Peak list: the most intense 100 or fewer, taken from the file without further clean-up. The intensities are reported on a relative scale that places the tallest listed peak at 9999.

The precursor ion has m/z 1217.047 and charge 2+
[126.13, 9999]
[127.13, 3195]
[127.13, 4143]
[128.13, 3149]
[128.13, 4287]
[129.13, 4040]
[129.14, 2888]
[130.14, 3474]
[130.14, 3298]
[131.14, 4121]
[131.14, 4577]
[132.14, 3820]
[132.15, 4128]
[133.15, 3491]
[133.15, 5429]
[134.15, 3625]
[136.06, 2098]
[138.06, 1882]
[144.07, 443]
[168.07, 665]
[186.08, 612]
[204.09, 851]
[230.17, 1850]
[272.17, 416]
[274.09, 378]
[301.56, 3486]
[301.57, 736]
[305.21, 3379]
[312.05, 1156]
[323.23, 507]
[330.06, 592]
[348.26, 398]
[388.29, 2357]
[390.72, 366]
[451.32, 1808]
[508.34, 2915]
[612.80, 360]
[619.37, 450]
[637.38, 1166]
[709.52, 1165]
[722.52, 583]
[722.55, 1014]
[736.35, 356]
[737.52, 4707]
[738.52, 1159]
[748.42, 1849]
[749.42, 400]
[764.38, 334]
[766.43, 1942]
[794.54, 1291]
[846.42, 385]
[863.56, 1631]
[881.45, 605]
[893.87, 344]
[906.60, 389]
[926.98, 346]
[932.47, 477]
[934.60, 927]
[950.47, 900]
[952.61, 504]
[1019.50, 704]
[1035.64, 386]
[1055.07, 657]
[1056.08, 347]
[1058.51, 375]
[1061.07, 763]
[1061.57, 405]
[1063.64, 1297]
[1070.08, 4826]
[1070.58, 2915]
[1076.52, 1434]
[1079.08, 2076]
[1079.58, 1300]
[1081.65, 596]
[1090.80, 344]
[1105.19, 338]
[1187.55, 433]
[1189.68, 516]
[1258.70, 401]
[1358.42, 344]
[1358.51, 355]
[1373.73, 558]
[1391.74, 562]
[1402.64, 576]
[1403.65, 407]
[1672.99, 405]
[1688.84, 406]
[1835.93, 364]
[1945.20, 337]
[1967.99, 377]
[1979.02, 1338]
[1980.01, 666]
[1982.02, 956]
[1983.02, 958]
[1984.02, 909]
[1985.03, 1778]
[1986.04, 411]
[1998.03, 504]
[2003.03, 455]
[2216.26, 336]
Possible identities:
1. [TMTpro]-K[TMTpro]GS[Phospho]AEGS[Phospho]S[Phospho]DEEGK[TMTpro] [0.35]
2. anything else [0.65]
Measured neutral mass: 2432.079 Da
Explained peaks: {"126.13": "tag reporter", "127.13": "tag reporter", "127.13": "tag reporter", "128.13": "tag reporter", "128.13": "tag reporter", "129.13": "tag reporter", "129.14": "tag reporter", "130.14": "tag reporter", "130.14": "tag reporter", "131.14": "tag reporter", "131.14": "tag reporter", "132.14": "tag reporter", "132.15": "tag reporter", "133.15": "tag reporter", "133.15": "tag reporter", "134.15": "tag reporter", "305.21": "whole tag", "451.32": "y1", "508.34": "y2", "619.37": "y3-H2O", "637.38": "y3", "709.52": "a1", "737.52": "b1", "738.52": "b1+i", "748.42": "y4-H2O", "749.42": "y4-H2O+i", "766.43": "y4", "794.54": "b2", "863.56": "b3-H3PO4", "881.45": "y5", "934.60": "b4-H3PO4", "950.47": "y6-H3PO4", "1063.64": "b5-H3PO4"}

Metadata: The sample was taken from Mus musculus. Sample details: material: brain. The proteins underwent trypsin digestion. Instrument: Q Exactive HF, HCD.